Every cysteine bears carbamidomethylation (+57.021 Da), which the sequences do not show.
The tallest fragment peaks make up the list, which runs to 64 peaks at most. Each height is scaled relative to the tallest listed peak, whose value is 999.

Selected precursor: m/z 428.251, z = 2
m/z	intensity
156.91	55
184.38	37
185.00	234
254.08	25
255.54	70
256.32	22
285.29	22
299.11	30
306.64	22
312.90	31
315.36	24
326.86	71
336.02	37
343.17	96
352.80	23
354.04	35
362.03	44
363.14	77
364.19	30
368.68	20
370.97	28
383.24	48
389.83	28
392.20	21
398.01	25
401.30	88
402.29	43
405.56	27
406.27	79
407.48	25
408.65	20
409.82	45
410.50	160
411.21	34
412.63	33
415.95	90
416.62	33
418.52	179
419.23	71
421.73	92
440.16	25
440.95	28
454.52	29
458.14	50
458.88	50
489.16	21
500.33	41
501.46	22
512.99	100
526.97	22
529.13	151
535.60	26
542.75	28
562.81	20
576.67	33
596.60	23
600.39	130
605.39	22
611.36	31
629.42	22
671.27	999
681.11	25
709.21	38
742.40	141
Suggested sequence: IAAAADPVK (prob. 99%)
Mods: none
Calculated mass: 854.4862 Da
Backbone bonds with an ion: 7 of 8
Taxon: Akkermansia muciniphila
Observed mass: 854.487 Da
Order not fixed by the main ion series: P7-V8
Assignments: 671.27 -> y7+, 185.00 -> b2+, 529.13 -> y5+, 742.40 -> y8+, 600.39 -> y6+, 512.99 -> b6+, 343.17 -> y3+, 458.14 -> y4+, 709.21 -> b8+, 440.16 -> y4-H2O+, 398.01 -> b5+

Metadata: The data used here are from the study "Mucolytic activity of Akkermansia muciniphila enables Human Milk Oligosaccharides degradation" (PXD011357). organism=Akkermansia muciniphila ATCC BAA-835. The study asks whether Akkermansia muciniphila can grow on human milk and degrade human milk oligosaccharides using its mucin-degrading enzymes. Label-free proteomics compared cells grown in basal medium with purified mucin (15 h) against cells grown with 10% human milk (48 h), with 4 biological replicates each and each gel lane cut into three slices. The sample: strain: Muc T (ATCC BAA-835); material: cells; genotype: wild type; medium: basal medium with 0.5% purified mucin; time: 15 h. The proteins had been digested by trypsin. Data were collected with CID fragmentation on LTQ Orbitrap. Fragment masses are of low resolution, good to about 0.5 m/z.